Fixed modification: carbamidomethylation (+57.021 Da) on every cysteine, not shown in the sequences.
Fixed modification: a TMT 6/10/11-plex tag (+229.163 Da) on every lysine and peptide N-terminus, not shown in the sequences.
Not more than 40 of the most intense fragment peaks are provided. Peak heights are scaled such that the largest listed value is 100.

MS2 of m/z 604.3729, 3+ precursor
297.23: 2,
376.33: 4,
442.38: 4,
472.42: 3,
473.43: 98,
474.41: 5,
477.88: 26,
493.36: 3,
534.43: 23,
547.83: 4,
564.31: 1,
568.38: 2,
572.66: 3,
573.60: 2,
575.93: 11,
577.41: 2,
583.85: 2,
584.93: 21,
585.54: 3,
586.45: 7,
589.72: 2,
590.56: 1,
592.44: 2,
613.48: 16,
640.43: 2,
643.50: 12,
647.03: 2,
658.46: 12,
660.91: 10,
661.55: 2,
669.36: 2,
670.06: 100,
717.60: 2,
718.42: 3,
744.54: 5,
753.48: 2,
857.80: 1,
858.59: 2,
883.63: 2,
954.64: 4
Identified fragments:
  376.33 y1+
  473.43 y2+
  586.45 y3+
  643.50 y4+
  744.54 y5+
  472.42 b2+
  658.46 b4+
  883.63 b6+
  442.38 b6++
  954.64 b7+
  477.88 b7++
  534.43 b8++
  584.93 b9++
  613.48 b10++
  670.06 b11++
  718.42 b12++
  640.43 b4-H2O+
  575.93 b9-H2O++
  660.91 b11-H2O++
  474.41 y2+ 13C
Leading candidate: LESVPQALTGLPK - near certain
Formula: C77[13C]8H145N17[15N]2O23 | Calculated monoisotopic mass: 1810.0970 Da | Precursor error: -0.1 ppm | Intensity explained: 90% | Cleavages seen: 9 of 12 | Source protein: Lysine-specific demethylase 3A (KDM3A, Q9Y4C1) | Position in protein: 403-415 | Neutral mass: 1810.097 Da

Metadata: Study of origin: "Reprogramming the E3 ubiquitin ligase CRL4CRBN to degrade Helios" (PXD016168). The sample under study is from Homo sapiens. Conditions of this sample: run type: fraction series; strain: Jurkat; material: cells; health: T-cell acute lymphoblastic leukemia cell line; time: 4 hours; tmt channels: vehicle (DMSO) x3, ALV1 1 µM, ALV2 1 µM; fraction: 22. The proteins had been digested by trypsin. Data were collected with CID fragmentation on Orbitrap Fusion Lumos. Low-resolution MS/MS; allow 0.5 m/z on fragment masses.